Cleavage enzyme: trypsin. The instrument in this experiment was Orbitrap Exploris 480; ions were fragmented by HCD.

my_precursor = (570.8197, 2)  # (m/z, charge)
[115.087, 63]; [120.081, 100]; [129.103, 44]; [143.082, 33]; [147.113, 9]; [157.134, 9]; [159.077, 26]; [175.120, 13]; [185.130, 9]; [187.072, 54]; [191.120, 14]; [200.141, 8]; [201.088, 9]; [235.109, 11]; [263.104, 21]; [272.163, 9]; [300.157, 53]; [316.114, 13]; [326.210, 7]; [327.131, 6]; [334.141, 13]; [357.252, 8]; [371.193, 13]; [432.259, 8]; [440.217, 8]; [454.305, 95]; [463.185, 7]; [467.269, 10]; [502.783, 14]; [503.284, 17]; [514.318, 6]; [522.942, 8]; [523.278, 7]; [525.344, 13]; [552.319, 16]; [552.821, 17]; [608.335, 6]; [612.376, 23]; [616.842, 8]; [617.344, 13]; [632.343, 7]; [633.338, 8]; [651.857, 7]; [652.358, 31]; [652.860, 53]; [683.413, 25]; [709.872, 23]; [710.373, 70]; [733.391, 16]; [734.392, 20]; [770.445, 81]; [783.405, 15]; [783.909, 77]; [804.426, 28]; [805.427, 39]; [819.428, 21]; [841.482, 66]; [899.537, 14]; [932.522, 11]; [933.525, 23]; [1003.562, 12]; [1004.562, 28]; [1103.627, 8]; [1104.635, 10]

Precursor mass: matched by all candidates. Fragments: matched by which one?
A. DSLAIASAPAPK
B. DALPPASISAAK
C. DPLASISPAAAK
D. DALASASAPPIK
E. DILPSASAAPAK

D, i.e. DALASASAPPIK.

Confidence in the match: confident
Ion assignments: 129.103: y1-H2O+; 147.113: y1+; 159.077: a2+; 187.072: b2+; 272.163: a3+; 300.157: b3+; 357.252: y3+; 371.193: b4+; 440.217: b5-H2O+; 454.305: y4+; 525.344: y5+; 612.376: y6+; 683.413: y7+; 770.445: y8+; 841.482: y9+
Further peaks fit a co-eluting peptide: AAFDAEVAKATAEKER (3+, m/z 569.63): 143.082: b2+; 175.120: y1+; 432.259: y3+; 632.343: y5+; 733.391: y6+; 804.426: y7+; 932.522: y8+; 1003.562: y9+